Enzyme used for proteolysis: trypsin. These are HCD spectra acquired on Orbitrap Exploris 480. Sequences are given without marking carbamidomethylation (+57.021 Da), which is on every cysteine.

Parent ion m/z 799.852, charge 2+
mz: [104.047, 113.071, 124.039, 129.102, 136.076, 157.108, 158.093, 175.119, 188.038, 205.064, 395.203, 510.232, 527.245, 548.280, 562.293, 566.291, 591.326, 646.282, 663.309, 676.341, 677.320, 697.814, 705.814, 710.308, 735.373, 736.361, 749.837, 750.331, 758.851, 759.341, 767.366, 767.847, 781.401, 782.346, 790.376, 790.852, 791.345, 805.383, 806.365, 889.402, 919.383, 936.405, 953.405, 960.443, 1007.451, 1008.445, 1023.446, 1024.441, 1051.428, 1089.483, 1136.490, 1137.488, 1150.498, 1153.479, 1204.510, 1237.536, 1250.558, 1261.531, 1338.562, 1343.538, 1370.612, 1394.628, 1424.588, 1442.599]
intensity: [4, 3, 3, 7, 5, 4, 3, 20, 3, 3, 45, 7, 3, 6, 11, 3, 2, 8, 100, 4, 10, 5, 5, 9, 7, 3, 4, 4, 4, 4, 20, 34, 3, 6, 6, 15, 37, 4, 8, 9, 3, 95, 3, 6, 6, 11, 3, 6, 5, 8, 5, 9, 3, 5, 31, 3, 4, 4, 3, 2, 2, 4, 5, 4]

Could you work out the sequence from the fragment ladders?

A precursor at m/z 799.852 with charge 2+ means a neutral mass of 1597.689 Da.

With water plus a proton (19.018) as the starting point, the y ladder from the C-terminus reads:
y1 175.119: +156.101 = R
y3 395.203: +220.084 = a gap that fits G + Y (order open)
y4 510.232: +115.029 = D
y6 710.308: +200.076 = a gap that fits A + E (order open)
y8 936.405: +226.097 = a gap that fits E + P (order open)
y9 1051.428: +115.023 = D
y11 1343.538: +292.110 = a gap that fits E + Y (order open)
y12 1442.599: +99.061 = V
From the last y ion to the intact peptide (MH+): 156.10 = R

b fragments, read from the N-terminus, starting with one proton (1.007):
b 548.280: +547.273 = an unread stretch
b 663.309: +115.029 = D
b 889.402: +226.093 = a gap that fits E + P (order open)
b 960.443: +71.041 = A
b 1089.483: +129.040 = E
b 1204.510: +115.027 = D
b 1261.531: +57.021 = G
b 1424.588: +163.057 = Y
Between the last b ion and the whole peptide (MH+ - H2O): 156.10 = R

What the steps support is RV{292.110}D{226.093}AEDGYR; they leave the rest open.

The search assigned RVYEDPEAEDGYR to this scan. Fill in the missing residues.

- YE: calculated 292.106, observed 292.110
- PE: calculated 226.095, observed 226.093
Its calculated mass is 1597.701 Da, and the precursor gives 1597.689.

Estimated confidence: strong
Explained peaks: y1 = 175.119, y3 = 395.203, y4 = 510.232, y6 = 710.308, y8 = 936.405, y9 = 1051.428, y11 = 1343.538, y12 = 1442.599, b4 = 548.280, b5 = 663.309, b7 = 889.402, b8 = 960.443, b9 = 1089.483, b10 = 1204.510, b11 = 1261.531, b12 = 1424.588, y1-H2O = 157.108, y1-NH3 = 158.093, y8-NH3 = 919.383, b5-NH3 = 646.282, prec-H2O²⁺ = 790.852, prec-NH3²⁺ = 791.345, immonium Y = 136.076